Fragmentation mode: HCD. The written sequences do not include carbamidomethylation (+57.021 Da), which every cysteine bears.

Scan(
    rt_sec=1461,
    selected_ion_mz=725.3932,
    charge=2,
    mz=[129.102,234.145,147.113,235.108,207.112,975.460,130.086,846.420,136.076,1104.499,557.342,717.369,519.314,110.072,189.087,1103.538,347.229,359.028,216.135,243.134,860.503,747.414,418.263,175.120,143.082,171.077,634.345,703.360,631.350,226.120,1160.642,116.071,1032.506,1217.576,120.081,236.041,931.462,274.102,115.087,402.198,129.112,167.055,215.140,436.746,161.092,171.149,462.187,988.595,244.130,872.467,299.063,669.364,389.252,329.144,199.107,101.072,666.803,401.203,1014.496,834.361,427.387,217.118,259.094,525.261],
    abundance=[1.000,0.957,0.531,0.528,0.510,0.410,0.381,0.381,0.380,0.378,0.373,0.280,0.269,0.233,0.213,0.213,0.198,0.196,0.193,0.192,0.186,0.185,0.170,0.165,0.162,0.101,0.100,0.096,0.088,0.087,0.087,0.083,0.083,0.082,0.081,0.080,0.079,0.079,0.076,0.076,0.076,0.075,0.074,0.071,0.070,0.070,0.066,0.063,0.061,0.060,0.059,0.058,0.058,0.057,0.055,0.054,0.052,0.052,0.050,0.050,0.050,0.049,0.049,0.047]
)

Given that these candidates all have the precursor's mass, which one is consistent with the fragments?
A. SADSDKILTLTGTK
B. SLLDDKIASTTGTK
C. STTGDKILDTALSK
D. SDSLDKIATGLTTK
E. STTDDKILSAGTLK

C, i.e. STTGDKILDTALSK.

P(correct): 0.99
What each peak is: y1+ = 147.113; y2+ = 234.145; y3+ = 347.229; y4+ = 418.263; y5+ = 519.314; y6+ = 634.345; y7+ = 747.414; y8+ = 860.503; y9+ = 988.595; y11+ = 1160.642; y12++ = 631.350; b2+ = 189.087; b5+ = 462.187; b7+ = 703.360; b9+ = 931.462; b10+ = 1032.506; b11+ = 1103.538; y1-H2O+ = 129.102; y1-NH3+ = 130.086; y2-H2O+ = 216.135; y2-NH3+ = 217.118; b2-H2O+ = 171.077; b4-H2O+ = 329.144; b10-H2O+ = 1014.496; a2+ = 161.092; internal-TGD = 274.102; internal-LDTA = 401.203; internal-TGDK = 402.198